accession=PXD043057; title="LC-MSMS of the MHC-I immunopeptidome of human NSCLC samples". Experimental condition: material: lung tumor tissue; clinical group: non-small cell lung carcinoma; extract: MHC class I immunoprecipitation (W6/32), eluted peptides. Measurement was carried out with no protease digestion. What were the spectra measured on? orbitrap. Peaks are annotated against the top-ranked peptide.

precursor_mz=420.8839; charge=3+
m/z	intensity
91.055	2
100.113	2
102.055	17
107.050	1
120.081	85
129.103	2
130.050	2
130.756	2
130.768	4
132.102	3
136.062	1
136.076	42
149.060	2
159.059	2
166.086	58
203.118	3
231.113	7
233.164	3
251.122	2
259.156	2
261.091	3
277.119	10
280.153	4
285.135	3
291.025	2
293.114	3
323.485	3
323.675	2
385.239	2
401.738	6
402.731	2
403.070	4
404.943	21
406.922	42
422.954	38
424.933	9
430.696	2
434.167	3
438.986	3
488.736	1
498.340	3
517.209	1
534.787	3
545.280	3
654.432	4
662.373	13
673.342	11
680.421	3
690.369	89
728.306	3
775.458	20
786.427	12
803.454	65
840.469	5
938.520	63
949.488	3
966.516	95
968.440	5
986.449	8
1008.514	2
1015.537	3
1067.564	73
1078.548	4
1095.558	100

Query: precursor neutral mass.
That works out to 1259.630 Da: (m/z − 1.00728) × 3.

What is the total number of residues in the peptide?
Residue count: 9.

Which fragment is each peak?
166.086 = y1, 690.369 = b5, 803.454 = b6, 966.516 = b7, 1095.558 = b8, 277.119 = y2-H2O, 673.342 = b5-NH3, 786.427 = b6-NH3, 949.488 = b7-NH3, 662.373 = a5, 775.458 = a6, 938.520 = a7, 1067.564 = a8, 293.114 = internal YE, 102.055 = immonium E, 120.081 = immonium F, 136.076 = immonium Y

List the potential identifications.
RRFTEIYEF 0.99

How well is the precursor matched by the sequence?
By calculation the m/z is 420.8839, which means an error of 0.0 ppm.

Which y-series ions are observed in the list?
y1.